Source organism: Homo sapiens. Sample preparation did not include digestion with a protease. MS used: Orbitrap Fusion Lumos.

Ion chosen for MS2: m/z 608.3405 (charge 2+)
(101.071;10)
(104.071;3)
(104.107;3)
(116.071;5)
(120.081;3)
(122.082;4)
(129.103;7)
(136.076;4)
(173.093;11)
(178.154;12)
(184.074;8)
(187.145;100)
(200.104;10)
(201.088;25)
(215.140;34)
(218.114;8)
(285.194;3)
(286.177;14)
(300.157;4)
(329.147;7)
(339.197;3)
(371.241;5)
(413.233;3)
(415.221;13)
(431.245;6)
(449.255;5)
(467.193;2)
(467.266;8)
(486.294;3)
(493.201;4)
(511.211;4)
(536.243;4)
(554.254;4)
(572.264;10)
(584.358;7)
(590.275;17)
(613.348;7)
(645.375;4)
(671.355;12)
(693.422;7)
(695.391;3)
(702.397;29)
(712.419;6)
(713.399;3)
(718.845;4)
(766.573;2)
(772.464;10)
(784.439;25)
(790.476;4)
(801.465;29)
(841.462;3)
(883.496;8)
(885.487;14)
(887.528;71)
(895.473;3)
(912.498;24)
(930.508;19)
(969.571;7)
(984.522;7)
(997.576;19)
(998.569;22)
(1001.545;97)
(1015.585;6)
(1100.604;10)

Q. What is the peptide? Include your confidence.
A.
  TIAEVGKWLQA (firm, 99%)

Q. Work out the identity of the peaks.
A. Imm-Q (101.071), a2 (187.145), y2-H2O (200.104), y2-NH3 (201.088), b2 (215.140), y2 (218.114), VGK internal (285.194), b3 (286.177), AEV internal (300.157), b4 (415.221), y5 (645.375), y6 (702.397), y7-NH3 (784.439), y7 (801.465), b8 (885.487), y8-H2O (912.498), y8 (930.508), y9-NH3 (984.522), b9 (998.569), y9 (1001.545)

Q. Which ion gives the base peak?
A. Ion a2 is the peak at m/z 187.145: the first 2 residues (TI), charge 1+, minus CO.

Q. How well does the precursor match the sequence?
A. The mass error is +0.4 ppm, as the calculated m/z is 608.3402.

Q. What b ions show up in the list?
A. b2, b3, b4, b8 and b9.

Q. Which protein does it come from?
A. Glycogen debranching enzyme (AGL, P35573), residues 980 to 990.